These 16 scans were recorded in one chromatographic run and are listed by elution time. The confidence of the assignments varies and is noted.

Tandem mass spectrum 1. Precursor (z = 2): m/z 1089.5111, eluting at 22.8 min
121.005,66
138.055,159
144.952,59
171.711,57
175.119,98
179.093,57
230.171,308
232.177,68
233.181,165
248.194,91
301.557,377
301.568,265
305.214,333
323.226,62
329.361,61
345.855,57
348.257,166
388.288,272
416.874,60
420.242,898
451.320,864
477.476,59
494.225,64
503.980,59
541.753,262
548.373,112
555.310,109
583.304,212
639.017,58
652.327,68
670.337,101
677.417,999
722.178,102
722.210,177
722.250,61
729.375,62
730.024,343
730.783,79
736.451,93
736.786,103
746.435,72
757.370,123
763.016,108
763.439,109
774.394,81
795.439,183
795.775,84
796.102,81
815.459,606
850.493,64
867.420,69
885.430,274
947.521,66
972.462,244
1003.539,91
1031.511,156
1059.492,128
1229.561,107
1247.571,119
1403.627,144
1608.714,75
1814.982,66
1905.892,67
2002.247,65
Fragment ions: 451.320 y(1) | 677.417 y(3) | 420.242 b(1) | 583.304 b(2) | 670.337 b(3) | 757.370 b(4) | 885.430 b(5) | 972.462 b(6) | 1059.492 b(7) | 1247.571 b(9) | 746.435 y(4)-H3PO4 | 652.327 b(3)-H2O | 867.420 b(5)-H2O | 1229.561 b(9)-H2O | 1403.627 b(11)-H3PO4 | 555.310 a(2) | 729.375 a(4) | 305.214 tag ion
Best hit: [TMTpro]-DYSSQSSTSSS[Phospho]PEK[TMTpro] - fairly high, 95%
PTMs: a TMTpro tag on the N-terminus, phosphorylation on S11 and a TMTpro tag on K14
Backbone bonds with an ion: 10 of 13
Taxon: Mus musculus

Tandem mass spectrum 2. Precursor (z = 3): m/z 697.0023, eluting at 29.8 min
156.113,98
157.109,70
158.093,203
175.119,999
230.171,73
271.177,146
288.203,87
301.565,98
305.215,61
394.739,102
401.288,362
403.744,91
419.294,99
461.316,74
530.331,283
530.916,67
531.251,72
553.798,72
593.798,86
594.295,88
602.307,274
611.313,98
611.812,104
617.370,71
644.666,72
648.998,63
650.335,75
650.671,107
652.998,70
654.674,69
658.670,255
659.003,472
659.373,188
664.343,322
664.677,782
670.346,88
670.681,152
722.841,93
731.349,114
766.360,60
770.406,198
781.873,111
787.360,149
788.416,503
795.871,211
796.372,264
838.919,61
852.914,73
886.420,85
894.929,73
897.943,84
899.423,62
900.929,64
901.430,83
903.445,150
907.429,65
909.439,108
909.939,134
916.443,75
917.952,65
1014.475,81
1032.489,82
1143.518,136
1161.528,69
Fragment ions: 175.119 y(1) | 288.203 y(2) | 401.288 y(3) | 530.331 y(4) | 659.373 y(5) | 788.416 y(6) | 903.445 y(7) | 1032.489 y(8) | 1161.528 y(9) | 461.316 b(1) | 157.109 y(1)-H2O | 158.093 y(1)-NH3 | 271.177 y(2)-NH3 | 770.406 y(6)-H2O | 886.420 y(7)-NH3 | 1014.475 y(8)-H2O | 1143.518 y(9)-H2O | 617.370 b(3)-H3PO4 | 602.307 b(8)-H3PO4²⁺ | 731.349 b(10)-H3PO4²⁺ | 795.871 b(11)-H3PO4²⁺ | 664.343 precursor-H3PO4³⁺ | 305.215 tag ion | 796.372 b(11)-H3PO4²⁺ isotope
Best hit: [TMTpro]-RSS[Phospho]GREEDEEELLR - medium, 80%; else [TMTpro]-RS[Phospho]SGREEDEEELLR - very low, 15%
These differ only in where the modification sits.
Taxon: Mus musculus

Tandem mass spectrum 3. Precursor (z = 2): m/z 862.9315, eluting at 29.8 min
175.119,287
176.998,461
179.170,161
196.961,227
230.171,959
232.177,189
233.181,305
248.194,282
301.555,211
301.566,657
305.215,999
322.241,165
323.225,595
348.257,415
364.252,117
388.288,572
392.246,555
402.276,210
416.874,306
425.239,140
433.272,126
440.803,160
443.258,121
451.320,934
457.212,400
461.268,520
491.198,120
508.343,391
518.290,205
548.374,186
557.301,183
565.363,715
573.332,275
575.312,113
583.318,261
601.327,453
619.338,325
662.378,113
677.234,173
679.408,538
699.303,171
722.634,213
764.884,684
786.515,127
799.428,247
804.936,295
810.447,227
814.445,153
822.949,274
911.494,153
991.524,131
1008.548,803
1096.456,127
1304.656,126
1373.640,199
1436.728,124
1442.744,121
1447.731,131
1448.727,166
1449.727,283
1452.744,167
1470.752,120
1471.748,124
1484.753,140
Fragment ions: 451.320 y(1) | 508.343 y(2) | 565.363 y(3) | 679.408 y(4) | 810.447 y(5) | 911.494 y(6) | 1008.548 y(7) | 392.246 b(1) | 662.378 y(4)-NH3 | 991.524 y(7)-NH3 | 461.268 b(2)-H3PO4 | 518.290 b(3)-H3PO4 | 619.338 b(4)-H3PO4 | 699.303 b(4)-H2O | 364.252 a(1) | 305.215 tag ion
Best hit: [TMTpro]-SS[Phospho]GTPTMNGGK[TMTpro] - fairly high, 95%
PTMs: a TMTpro tag on the N-terminus, phosphorylation on S2 and a TMTpro tag on K11
Backbone bonds with an ion: 8 of 10
Taxon: Mus musculus

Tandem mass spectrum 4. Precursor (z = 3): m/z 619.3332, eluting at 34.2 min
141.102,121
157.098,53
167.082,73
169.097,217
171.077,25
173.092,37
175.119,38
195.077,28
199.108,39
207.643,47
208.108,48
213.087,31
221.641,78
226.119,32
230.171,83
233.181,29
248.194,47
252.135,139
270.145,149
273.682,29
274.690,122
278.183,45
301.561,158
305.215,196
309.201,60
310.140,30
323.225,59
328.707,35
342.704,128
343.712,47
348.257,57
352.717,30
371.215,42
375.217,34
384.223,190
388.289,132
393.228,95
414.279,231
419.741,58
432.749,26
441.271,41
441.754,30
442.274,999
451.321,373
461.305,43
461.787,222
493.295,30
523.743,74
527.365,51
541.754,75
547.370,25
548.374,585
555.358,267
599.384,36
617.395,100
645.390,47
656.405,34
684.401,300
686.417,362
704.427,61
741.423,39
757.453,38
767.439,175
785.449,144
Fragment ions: 451.321 y(1) | 548.374 y(2) | 274.690 y(2)²⁺ | 442.274 b(1) | 221.641 b(1)²⁺ | 555.358 b(2) | 278.183 b(2)²⁺ | 684.401 b(3) | 342.704 b(3)²⁺ | 785.449 b(4) | 393.228 b(4)²⁺ | 441.754 b(5)²⁺ | 617.395 y(3)-H3PO4 | 309.201 y(3)-H3PO4²⁺ | 704.427 y(4)-H3PO4 | 352.717 y(4)-H3PO4²⁺ | 767.439 b(4)-H2O | 384.223 b(4)-H2O²⁺ | 432.749 b(5)-H2O²⁺ | 414.279 a(1) | 527.365 a(2) | 656.405 a(3) | 757.453 a(4) | 141.102 PA-CO internal | 169.097 PA internal | 173.092 AT internal | 199.108 TP internal | 252.135 TPA-H2O internal | 270.145 TPA internal | 305.215 tag ion
Best hit: [TMTpro]-HIETPATSS[Phospho]PK[TMTpro] - high, 98%
PTMs: a TMTpro tag on the N-terminus, phosphorylation on S9 and a TMTpro tag on K11
Backbone bonds with an ion: 7 of 10
Taxon: Mus musculus

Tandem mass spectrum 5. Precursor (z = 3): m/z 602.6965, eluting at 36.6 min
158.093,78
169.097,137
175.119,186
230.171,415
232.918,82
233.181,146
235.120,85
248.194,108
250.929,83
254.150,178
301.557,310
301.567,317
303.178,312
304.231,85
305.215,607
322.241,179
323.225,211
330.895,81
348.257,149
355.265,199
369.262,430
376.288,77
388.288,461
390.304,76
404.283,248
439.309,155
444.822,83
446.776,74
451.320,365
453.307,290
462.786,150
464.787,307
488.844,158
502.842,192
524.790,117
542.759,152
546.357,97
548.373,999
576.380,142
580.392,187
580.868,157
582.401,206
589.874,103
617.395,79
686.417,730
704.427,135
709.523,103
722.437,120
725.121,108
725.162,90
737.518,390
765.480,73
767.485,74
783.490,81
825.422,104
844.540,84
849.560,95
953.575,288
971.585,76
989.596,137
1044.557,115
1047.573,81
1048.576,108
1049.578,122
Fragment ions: 451.320 y(1) | 548.373 y(2) | 737.518 b(1) | 369.262 b(1)²⁺ | 453.307 b(3)²⁺ | 502.842 b(4)²⁺ | 546.357 b(5)²⁺ | 617.395 y(3)-H3PO4 | 704.427 y(4)-H3PO4 | 971.585 y(7)-H3PO4 | 580.868 b(6)-H3PO4²⁺ | 709.523 a(1) | 305.215 tag ion
Best hit: [TMTpro]-K[TMTpro]PAVSS[Phospho]PK[TMTpro] - high, 98%
PTMs: a TMTpro tag on the N-terminus, a TMTpro tag on K1, phosphorylation on S6 and a TMTpro tag on K8
Backbone bonds with an ion: 6 of 7
Taxon: Mus musculus

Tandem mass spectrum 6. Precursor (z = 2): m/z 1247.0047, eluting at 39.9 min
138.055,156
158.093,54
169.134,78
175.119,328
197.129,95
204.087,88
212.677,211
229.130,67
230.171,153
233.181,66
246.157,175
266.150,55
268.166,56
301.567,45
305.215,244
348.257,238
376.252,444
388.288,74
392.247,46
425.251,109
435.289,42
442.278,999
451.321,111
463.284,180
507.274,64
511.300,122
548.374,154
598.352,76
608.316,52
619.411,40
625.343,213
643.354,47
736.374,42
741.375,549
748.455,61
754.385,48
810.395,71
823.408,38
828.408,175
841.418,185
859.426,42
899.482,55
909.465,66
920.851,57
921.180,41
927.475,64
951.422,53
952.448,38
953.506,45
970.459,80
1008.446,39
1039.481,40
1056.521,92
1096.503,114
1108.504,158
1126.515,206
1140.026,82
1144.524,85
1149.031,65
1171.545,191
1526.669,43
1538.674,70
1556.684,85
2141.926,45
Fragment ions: 175.119 y(1) | 246.157 y(2) | 442.278 y(4) | 376.252 b(1) | 463.284 b(2) | 741.375 b(4) | 828.408 b(5) | 927.475 b(6) | 1056.521 b(7) | 1171.545 b(8) | 158.093 y(1)-NH3 | 229.130 y(2)-NH3 | 425.251 y(4)-NH3 | 511.300 y(5)-H3PO4 | 625.343 y(6)-H3PO4 | 754.385 y(7)-H3PO4 | 841.418 y(8)-H3PO4 | 970.459 y(9)-H3PO4 | 810.395 b(5)-H2O | 909.465 b(6)-H2O | 348.257 a(1) | 435.289 a(2) | 598.352 a(3) | 899.482 a(6) | 169.134 PV-CO internal | 197.129 PV internal | 268.166 PVA internal | 305.215 tag ion
Best hit: [TMTpro]-ASYDSVEDSS[Phospho]ESENS[Phospho]PVAR - low, 55%; else [TMTpro]-ASYDSVEDS[Phospho]SESENS[Phospho]PVAR - low, 45%
These differ only in where the modification sits.
Taxon: Mus musculus

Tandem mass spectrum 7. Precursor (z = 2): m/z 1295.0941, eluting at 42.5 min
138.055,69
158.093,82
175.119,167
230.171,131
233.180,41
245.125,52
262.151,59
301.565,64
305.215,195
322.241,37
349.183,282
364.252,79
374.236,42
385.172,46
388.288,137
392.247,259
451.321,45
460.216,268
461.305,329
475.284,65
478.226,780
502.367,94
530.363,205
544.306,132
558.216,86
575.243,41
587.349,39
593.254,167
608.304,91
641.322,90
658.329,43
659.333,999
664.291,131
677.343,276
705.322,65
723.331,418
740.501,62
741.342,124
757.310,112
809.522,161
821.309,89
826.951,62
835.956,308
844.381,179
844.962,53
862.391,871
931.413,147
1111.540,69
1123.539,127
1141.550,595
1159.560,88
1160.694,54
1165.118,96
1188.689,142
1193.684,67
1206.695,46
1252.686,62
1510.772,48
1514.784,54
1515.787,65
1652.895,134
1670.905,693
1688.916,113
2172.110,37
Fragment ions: 175.119 y(1) | 262.151 y(2) | 349.183 y(3) | 478.226 y(4) | 593.254 y(5) | 664.291 y(6) | 862.391 y(8) | 392.247 b(1) | 821.309 b(4) | 158.093 y(1)-NH3 | 245.125 y(2)-NH3 | 460.216 y(4)-H2O | 575.243 y(5)-H2O | 844.381 y(8)-H2O | 931.413 y(9)-H3PO4 | 1141.550 y(11)-H3PO4 | 1670.905 y(13)-H3PO4 | 835.956 y(13)-H3PO4²⁺ | 475.284 b(2)-CH4SO | 608.304 b(3)-H3PO4 | 723.331 b(4)-H3PO4 | 757.310 b(4)-CH4SO | 1252.686 b(6)-H3PO4 | 364.252 a(1) | 385.172 PTAD internal | 502.367 PK[TMTpro]-CO internal | 530.363 PK[TMTpro] internal | 740.501 PK[TMTpro]PL internal | 305.215 tag ion
Best hit: [TMTpro]-SM[Oxidation]S[Phospho]DPK[TMTpro]PLS[Phospho]PTADESSR - fairly high, 90%; else [TMTpro]-S[Phospho]M[Oxidation]SDPK[TMTpro]PLS[Phospho]PTADESSR - very low, 5%
These differ only in where the modification sits.
PTMs: a TMTpro tag on the N-terminus, oxidation on M2, phosphorylation on S3, a TMTpro tag on K6 and phosphorylation on S9
Backbone bonds with an ion: 9 of 16
Taxon: Mus musculus

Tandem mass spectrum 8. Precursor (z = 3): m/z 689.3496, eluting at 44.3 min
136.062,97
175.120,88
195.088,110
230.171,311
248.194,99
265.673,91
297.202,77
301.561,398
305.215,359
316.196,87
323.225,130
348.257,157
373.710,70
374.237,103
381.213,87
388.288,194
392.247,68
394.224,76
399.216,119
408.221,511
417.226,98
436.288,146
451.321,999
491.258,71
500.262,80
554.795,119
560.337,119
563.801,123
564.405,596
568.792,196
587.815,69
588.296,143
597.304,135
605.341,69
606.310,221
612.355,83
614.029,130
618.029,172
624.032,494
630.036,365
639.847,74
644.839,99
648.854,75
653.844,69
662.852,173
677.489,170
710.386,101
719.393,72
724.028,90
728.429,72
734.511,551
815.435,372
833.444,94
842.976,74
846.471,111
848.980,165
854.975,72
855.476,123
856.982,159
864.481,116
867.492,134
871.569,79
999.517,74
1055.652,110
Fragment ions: 451.321 y(1) | 564.405 y(2) | 677.489 y(3) | 734.511 y(4) | 871.569 y(5) | 436.288 y(5)²⁺ | 265.673 b(2)-H3PO4²⁺ | 373.710 b(4)-H3PO4²⁺ | 833.444 b(5)-H3PO4 | 417.226 b(5)-H3PO4²⁺ | 305.215 tag ion
Best hit: [TMTpro]-S[Phospho]RESSPS[Phospho]HGLLK[TMTpro] - low, 60%; else [TMTpro]-SRES[Phospho]SPS[Phospho]HGLLK[TMTpro] - very low, 25%
These differ only in where the modification sits.
Taxon: Mus musculus

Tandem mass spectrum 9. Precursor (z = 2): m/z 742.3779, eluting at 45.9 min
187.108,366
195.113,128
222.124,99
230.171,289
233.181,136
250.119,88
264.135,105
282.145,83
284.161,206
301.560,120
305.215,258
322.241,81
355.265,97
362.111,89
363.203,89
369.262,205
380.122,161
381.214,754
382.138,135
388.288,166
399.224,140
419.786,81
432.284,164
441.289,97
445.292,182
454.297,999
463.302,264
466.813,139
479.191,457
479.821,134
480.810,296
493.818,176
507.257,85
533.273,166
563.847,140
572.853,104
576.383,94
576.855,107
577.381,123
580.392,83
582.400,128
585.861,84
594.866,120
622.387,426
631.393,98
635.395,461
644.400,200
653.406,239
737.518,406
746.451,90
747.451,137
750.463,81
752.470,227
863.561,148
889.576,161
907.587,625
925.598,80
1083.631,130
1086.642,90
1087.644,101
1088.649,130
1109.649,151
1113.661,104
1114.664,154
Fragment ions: 382.138 y(3) | 479.191 y(4) | 737.518 b(1) | 187.108 y(2)-H3PO4 | 284.161 y(3)-H3PO4 | 381.214 y(4)-H3PO4 | 907.587 b(3)-H3PO4 | 362.111 S[Phospho]PP internal | 305.215 tag ion
Best hit: [TMTpro]-K[TMTpro]TS[Phospho]PPS[Phospho]V - high, 99%
PTMs: a TMTpro tag on the N-terminus, a TMTpro tag on K1, phosphorylation on S3 and phosphorylation on S6
Backbone bonds with an ion: 3 of 6
Taxon: Mus musculus

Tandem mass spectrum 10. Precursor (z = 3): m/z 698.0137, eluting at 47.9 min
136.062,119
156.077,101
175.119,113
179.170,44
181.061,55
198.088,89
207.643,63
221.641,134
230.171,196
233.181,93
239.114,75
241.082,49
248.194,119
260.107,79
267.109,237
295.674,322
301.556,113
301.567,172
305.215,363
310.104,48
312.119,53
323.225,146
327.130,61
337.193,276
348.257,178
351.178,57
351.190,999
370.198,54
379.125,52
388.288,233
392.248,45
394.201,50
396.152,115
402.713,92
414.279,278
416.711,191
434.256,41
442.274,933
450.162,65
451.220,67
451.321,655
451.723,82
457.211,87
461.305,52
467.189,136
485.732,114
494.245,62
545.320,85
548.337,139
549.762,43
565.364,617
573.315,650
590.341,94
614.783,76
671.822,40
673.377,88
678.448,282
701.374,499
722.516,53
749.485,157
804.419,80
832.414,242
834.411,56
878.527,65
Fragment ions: 451.321 y(1) | 565.364 y(2) | 678.448 y(3) | 749.485 y(4) | 878.527 y(5) | 442.274 b(1) | 221.641 b(1)²⁺ | 573.315 b(2) | 701.374 b(3) | 351.190 b(3)²⁺ | 832.414 b(4) | 416.711 b(4)²⁺ | 548.337 y(2)-NH3 | 451.220 b(5)-H3PO4²⁺ | 414.279 a(1) | 545.320 a(2) | 673.377 a(3) | 804.419 a(4) | 260.107 MQ internal | 305.215 tag ion
Best hit: [TMTpro]-HMQMS[Phospho]SQEALNK[TMTpro] - fairly high, 90%; else [TMTpro]-HMQMSS[Phospho]QEALNK[TMTpro] - very low, 10%
These differ only in where the modification sits.
PTMs: a TMTpro tag on the N-terminus, phosphorylation on S5 and a TMTpro tag on K12
Backbone bonds with an ion: 9 of 11
Taxon: Mus musculus

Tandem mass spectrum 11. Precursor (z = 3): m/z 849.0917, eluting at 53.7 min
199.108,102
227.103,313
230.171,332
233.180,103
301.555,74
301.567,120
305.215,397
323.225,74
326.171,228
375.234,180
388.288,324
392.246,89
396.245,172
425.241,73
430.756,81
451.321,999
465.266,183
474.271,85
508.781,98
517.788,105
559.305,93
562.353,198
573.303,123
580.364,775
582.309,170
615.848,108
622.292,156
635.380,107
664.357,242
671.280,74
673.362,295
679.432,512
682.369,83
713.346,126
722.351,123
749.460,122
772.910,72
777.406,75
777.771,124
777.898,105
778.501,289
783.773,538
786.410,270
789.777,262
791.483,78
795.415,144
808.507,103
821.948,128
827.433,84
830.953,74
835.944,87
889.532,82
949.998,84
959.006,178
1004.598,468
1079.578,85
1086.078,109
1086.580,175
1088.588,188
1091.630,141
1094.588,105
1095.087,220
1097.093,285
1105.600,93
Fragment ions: 451.321 y(1) | 580.364 y(2) | 679.432 y(3) | 778.501 y(4) | 1004.598 y(6) | 392.246 b(1) | 635.380 b(3) | 791.483 b(4) | 396.245 b(4)²⁺ | 562.353 y(2)-H2O | 889.532 y(5)-H2O | 430.756 b(5)-H3PO4²⁺ | 474.271 b(6)-H3PO4²⁺ | 517.788 b(7)-H3PO4²⁺ | 582.309 b(8)-H3PO4²⁺ | 622.292 b(8)-H2O²⁺ | 722.351 b(10)-H3PO4²⁺ | 326.171 PEV internal | 425.241 PEVV internal | 305.215 tag ion
Best hit: [TMTpro]-SSRRS[Phospho]SSELS[Phospho]PEVVEK[TMTpro] - medium, 75%; else [TMTpro]-SSRRS[Phospho]SS[Phospho]ELSPEVVEK[TMTpro] - very low, 10%; else [TMTpro]-SSRRSS[Phospho]SELS[Phospho]PEVVEK[TMTpro] - very low, 5%
These differ only in where the modification sits.
Taxon: Mus musculus

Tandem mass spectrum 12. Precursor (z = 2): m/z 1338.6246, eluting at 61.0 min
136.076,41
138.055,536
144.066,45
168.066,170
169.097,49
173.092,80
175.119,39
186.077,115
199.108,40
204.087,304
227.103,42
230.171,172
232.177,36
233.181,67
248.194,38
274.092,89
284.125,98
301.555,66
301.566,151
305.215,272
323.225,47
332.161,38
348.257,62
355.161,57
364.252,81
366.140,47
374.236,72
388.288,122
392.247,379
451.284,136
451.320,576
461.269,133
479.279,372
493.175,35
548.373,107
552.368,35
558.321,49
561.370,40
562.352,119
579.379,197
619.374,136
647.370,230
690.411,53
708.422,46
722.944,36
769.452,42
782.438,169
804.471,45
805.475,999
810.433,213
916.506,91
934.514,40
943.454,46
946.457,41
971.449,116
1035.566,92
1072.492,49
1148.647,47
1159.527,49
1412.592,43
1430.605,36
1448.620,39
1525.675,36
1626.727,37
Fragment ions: 451.320 y(1) | 579.379 y(2) | 708.422 y(3) | 805.475 y(4) | 934.514 y(5) | 1035.566 y(6) | 1148.647 y(7) | 392.247 b(1) | 479.279 b(2) | 647.370 b(4) | 810.433 b(5) | 971.449 b(6) | 1072.492 b(7) | 1159.527 b(8) | 561.370 y(2)-H2O | 562.352 y(2)-NH3 | 690.411 y(3)-H2O | 916.506 y(5)-H2O | 461.269 b(2)-H2O | 558.321 b(3)-H2O | 1430.605 b(11)-H3PO4 | 364.252 a(1) | 451.284 a(2) | 619.374 a(4) | 782.438 a(5) | 943.454 a(6) | 169.097 PA internal | 199.108 EP-CO internal | 227.103 EP internal | 332.161 PAY internal | 355.161 PEQ internal | 493.175 PAYC[+58.0055] internal | 136.076 imm Y | 305.215 tag ion
Best hit: [+304.2071]-SSPAYC[+58.0055]TSSS[+79.9663]DITEPEQK[+304.2071] - low, 45%; else [+304.2071]-SSPAYC[+58.0055]TSS[+79.9663]SDITEPEQK[+304.2071] - low, 40%
These differ only in where the modification sits.
Taxon: Mus musculus

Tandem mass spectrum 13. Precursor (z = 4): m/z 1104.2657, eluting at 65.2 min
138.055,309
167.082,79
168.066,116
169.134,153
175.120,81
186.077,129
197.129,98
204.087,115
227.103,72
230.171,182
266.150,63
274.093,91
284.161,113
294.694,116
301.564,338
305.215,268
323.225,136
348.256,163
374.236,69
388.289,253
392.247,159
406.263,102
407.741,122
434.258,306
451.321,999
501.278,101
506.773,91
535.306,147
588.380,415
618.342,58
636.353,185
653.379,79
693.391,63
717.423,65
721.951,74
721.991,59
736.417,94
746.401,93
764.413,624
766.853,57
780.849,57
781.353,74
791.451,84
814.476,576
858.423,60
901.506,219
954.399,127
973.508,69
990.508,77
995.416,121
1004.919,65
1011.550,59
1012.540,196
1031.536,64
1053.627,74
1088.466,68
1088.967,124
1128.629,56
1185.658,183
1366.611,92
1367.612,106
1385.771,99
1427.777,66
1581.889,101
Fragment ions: 451.321 y(1) | 588.380 y(2) | 294.694 y(2)²⁺ | 717.423 y(3) | 814.476 y(4) | 407.741 y(4)²⁺ | 901.506 y(5) | 1128.629 y(7) | 1185.658 y(8) | 1385.771 y(10) | 693.391 y(10)²⁺ | 1581.889 y(12) | 791.451 y(12)²⁺ | 434.258 b(1) | 535.306 b(2) | 636.353 b(3) | 764.413 b(4) | 990.508 b(6) | 1011.550 y(6)-H2O | 1012.540 y(6)-NH3 | 506.773 y(6)-NH3²⁺ | 618.342 b(3)-H2O | 746.401 b(4)-H2O | 406.263 a(1) | 736.417 a(4) | 169.134 PV-CO internal | 197.129 PV internal | 227.103 PE internal | 266.150 PVS-H2O internal | 284.161 PVS internal | 305.215 tag ion
Best hit: [+304.2071]-ETTQPETC[+58.0055]DGHGC[+58.0055]ETVS[+79.9663]PSNSATPVSLGVQSPEHK[+304.2071] - medium, 65%; else [+304.2071]-ETTQPETC[+58.0055]DGHGC[+58.0055]ET[+79.9663]VSPSNSATPVSLGVQSPEHK[+304.2071] - very low, 10%; else [+304.2071]-ETTQPETC[+58.0055]DGHGC[+58.0055]ETVSPSNSAT[+79.9663]PVSLGVQSPEHK[+304.2071] - very low, 5%
These differ only in where the modification sits.

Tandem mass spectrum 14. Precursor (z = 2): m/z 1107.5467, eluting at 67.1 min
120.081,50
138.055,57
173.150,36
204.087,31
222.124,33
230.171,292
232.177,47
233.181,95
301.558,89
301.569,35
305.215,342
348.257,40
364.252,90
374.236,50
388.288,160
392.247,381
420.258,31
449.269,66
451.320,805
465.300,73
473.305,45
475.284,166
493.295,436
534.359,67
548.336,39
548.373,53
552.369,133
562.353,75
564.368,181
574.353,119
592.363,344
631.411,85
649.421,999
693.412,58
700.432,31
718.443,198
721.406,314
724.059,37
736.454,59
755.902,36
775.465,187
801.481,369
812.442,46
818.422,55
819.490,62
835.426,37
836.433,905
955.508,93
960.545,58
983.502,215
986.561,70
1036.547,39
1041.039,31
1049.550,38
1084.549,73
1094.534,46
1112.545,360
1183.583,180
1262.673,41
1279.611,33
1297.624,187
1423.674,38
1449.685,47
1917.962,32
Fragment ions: 451.320 y(1) | 552.369 y(2) | 649.421 y(3) | 392.247 b(1) | 493.295 b(2) | 592.363 b(3) | 721.406 b(4) | 836.433 b(5) | 983.502 b(6) | 1112.545 b(7) | 1183.583 b(8) | 1297.624 b(9) | 534.359 y(2)-H2O | 631.411 y(3)-H2O | 718.443 y(4)-H3PO4 | 819.490 y(5)-H3PO4 | 475.284 b(2)-H2O | 574.353 b(3)-H2O | 818.422 b(5)-H2O | 1094.534 b(7)-H2O | 1279.611 b(9)-H2O | 364.252 a(1) | 465.300 a(2) | 564.368 a(3) | 693.412 a(4) | 955.508 a(6) | 1084.549 a(7) | 120.081 imm F | 305.215 tag ion
Best hit: [TMTpro]-STVEDFEANTS[Phospho]PTK[TMTpro] - medium, 70%; else [TMTpro]-STVEDFEANT[Phospho]SPTK[TMTpro] - very low, 25%
These differ only in where the modification sits.
Taxon: Mus musculus

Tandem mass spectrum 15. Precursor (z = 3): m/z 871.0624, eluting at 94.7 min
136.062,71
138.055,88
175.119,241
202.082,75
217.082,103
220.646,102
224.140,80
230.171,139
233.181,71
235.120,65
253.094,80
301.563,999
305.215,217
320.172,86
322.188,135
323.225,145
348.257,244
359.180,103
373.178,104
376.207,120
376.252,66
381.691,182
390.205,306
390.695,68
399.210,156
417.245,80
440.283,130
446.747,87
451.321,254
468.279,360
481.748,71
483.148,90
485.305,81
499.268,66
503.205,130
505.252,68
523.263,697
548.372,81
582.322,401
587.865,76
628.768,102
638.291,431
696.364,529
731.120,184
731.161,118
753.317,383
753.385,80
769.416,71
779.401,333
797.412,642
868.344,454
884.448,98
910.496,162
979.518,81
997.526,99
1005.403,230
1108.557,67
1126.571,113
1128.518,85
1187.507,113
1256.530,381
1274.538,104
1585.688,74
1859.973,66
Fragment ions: 175.119 y(1) | 322.188 y(2) | 523.263 y(4) | 638.291 y(5) | 753.317 y(6) | 868.344 y(7) | 1005.403 y(8) | 503.205 y(8)²⁺ | 468.279 b(1) | 582.322 b(2) | 696.364 b(3) | 797.412 b(4) | 910.496 b(5) | 997.526 b(6) | 1126.571 b(7) | 505.252 y(4)-H2O | 1187.507 y(10)-H3PO4 | 1274.538 y(11)-H3PO4 | 779.401 b(4)-H2O | 979.518 b(6)-H2O | 1108.557 b(7)-H2O | 440.283 a(1) | 769.416 a(4) | 202.082 SN internal | 217.082 SE internal | 253.094 HD internal | 483.148 HDDD internal | 305.215 tag ion
Best hit: [TMTpro]-YNNTISELSS[Phospho]LHDDDSNFR - fairly high, 85%; else [TMTpro]-YNNTISELS[Phospho]SLHDDDSNFR - very low, 15%
These differ only in where the modification sits.
PTMs: a TMTpro tag on the N-terminus and phosphorylation on S10
Backbone bonds with an ion: 14 of 18
Taxon: Mus musculus

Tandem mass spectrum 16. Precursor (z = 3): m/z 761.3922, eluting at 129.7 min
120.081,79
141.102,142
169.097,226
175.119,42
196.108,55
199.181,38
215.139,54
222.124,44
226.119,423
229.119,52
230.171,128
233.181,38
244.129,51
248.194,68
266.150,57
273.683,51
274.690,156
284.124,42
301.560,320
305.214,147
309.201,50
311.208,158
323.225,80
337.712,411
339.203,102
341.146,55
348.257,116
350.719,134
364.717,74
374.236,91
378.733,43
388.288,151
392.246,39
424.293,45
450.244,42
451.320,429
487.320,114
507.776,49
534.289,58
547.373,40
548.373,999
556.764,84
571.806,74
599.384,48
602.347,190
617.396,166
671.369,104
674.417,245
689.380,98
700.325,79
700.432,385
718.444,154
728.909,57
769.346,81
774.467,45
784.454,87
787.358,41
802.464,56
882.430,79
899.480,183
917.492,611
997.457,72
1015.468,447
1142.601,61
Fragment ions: 451.320 y(1) | 548.373 y(2) | 274.690 y(2)²⁺ | 700.325 b(3) | 787.358 b(4) | 1015.468 b(6) | 617.396 y(3)-H3PO4 | 309.201 y(3)-H3PO4²⁺ | 718.444 y(4)-H3PO4 | 487.320 b(2)-H3PO4 | 602.347 b(3)-H3PO4 | 689.380 b(4)-H3PO4 | 769.346 b(4)-H2O | 802.464 b(5)-H3PO4 | 882.430 b(5)-H2O | 917.492 b(6)-H3PO4 | 997.457 b(6)-H2O | 1142.601 b(9)-H3PO4 | 141.102 PA-CO internal | 169.097 PA internal | 215.139 LT internal | 226.119 PAG internal | 229.119 LD internal | 284.124 DPA internal | 339.203 PAGL internal | 341.146 DPAG internal | 305.214 tag ion
Best hit: [TMTpro]-S[Phospho]LDSLDPAGLLTS[Phospho]PK[TMTpro] - high, 98%
PTMs: a TMTpro tag on the N-terminus, phosphorylation on S1, phosphorylation on S13 and a TMTpro tag on K15
Backbone bonds with an ion: 5 of 14
Taxon: Mus musculus

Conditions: The sample derives from Mus musculus. Experimental condition: material: brain. Proteins were subjected to digestion with trypsin. The instrument in this experiment was Q Exactive HF; ions were fragmented by HCD.